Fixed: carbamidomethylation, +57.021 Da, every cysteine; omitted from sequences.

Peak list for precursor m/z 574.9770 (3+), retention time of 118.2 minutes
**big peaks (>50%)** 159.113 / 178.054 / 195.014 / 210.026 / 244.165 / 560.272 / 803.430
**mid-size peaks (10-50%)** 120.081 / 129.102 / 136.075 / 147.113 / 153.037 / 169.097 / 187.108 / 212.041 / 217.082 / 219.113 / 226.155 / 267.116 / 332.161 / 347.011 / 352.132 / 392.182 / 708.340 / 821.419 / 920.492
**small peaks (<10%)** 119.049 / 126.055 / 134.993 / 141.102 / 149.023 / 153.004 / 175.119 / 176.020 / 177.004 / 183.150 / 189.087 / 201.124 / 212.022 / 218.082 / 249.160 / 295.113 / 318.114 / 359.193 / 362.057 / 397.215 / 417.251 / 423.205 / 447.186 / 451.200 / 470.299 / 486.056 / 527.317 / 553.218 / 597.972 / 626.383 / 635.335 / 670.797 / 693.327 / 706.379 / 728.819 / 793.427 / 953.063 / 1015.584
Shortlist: {"YMGVKEIVPAYLDPK": "confident"}
Annotated peaks: 129.102 y1-H2O, 136.075 Imm-Y, 147.113 y1, 226.155 y2-H2O, 244.165 y2, 267.116 a2, 295.113 b2, 332.161 PAY internal, 352.132 b3, 359.193 y3, 392.182 YLD internal, 423.205 a4, 451.200 b4, 470.299 VKEI internal, 560.272 PAYLD internal, 635.335 y5, 706.379 y6, 708.340 b6, 793.427 a7, 803.430 y7, 821.419 b7, 920.492 b8, 1015.584 y9

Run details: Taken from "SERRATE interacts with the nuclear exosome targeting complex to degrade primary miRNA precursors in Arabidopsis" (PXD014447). The specimen is from Arabidopsis thaliana. Digestion of the proteins employed trypsin. Spectrometer: Q Exactive.